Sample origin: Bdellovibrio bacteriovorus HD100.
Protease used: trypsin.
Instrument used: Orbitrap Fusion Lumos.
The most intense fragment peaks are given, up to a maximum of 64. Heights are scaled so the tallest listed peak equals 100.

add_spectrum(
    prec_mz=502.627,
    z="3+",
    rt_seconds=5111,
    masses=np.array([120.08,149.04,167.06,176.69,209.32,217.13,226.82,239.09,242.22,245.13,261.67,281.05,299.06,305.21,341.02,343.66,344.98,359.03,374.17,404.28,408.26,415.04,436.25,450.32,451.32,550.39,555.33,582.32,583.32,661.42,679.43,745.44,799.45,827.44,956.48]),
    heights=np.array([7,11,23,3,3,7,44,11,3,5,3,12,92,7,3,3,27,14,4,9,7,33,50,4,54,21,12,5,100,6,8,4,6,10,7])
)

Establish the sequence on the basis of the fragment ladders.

The precursor at m/z 502.627 with charge 3+ has a neutral mass of 1504.859 Da.

y series (read from the C-terminus; start 19.018, water plus a proton):
y1 451.32: +432.30 = K(+304.21)
y2 550.39: +99.07 = V
y3 679.43: +129.04 = E
From the last y ion to the intact peptide (MH+): 826.44 = a stretch that the mass alone does not identify

b ions read from the N-terminal end; the starting point is a proton (1.007):
b1 436.25: +435.24 = M with the terminal +304.21
b2 583.32: +147.07 = F
b4 827.44: +244.12 = maybe F + P, or L/I + M; order not shown
b5 956.48: +129.04 = E
Subtracting water and the last b ion from MH+: 531.38 = maybe K(+304.21) + V; order not shown

So far the sequence reads (tmtpro)-MF<gap 244.12>EVK(tmtpro), with masses in place of the unread parts.

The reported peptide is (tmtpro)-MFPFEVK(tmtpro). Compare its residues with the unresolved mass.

Gap 244.12 -> PF (244.121)
Total: 1504.861 Da calculated, 1504.859 Da from the precursor.

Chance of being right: 99%
Peak annotations: {"Imm-F": 120.08, "int. FP-CO": 217.13, "int. FP": 245.13, "tag ion": 305.21, "int. PFE": 374.17, "a1": 408.26, "b1": 436.25, "y1": 451.32, "y2": 550.39, "a2": 555.33, "b2": 583.32, "y3-H2O": 661.42, "y3": 679.43, "a4": 799.45, "b4": 827.44, "b5": 956.48}